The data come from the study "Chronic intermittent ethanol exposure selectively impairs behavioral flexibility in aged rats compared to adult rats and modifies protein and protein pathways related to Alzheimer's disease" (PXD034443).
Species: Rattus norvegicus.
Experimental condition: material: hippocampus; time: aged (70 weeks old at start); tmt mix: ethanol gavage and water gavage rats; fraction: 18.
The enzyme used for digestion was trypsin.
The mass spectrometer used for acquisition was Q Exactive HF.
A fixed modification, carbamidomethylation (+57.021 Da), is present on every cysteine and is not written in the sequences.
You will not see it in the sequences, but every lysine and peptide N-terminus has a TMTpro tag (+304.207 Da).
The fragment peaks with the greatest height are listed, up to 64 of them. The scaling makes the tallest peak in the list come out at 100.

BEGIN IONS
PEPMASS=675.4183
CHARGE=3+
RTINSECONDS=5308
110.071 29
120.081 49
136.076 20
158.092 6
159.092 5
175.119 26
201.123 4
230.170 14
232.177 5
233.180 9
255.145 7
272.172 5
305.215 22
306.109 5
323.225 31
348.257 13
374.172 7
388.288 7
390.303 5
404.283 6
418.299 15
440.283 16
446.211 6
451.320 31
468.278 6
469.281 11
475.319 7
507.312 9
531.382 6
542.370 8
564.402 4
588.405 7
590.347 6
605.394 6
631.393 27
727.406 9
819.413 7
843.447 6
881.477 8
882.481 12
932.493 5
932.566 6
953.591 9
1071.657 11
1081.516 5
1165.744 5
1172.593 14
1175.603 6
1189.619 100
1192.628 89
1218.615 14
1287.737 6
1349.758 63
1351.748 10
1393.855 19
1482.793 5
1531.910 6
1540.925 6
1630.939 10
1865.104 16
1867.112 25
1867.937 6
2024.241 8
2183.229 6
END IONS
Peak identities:
175.119: y1
272.172: y2
631.393: y5
1071.657: y9
1287.737: y11
953.591: b3
1165.744: b5
1393.855: b7
1540.925: b8
158.092: y1-17
255.145: y2-17
2024.241: p
120.081: immonium F
305.215: intact tag
Best hit: KTDVILDFVLPR, confident, 99%
Modifications: only the fixed ones
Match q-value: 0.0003
Observed mass: 2023.233 Da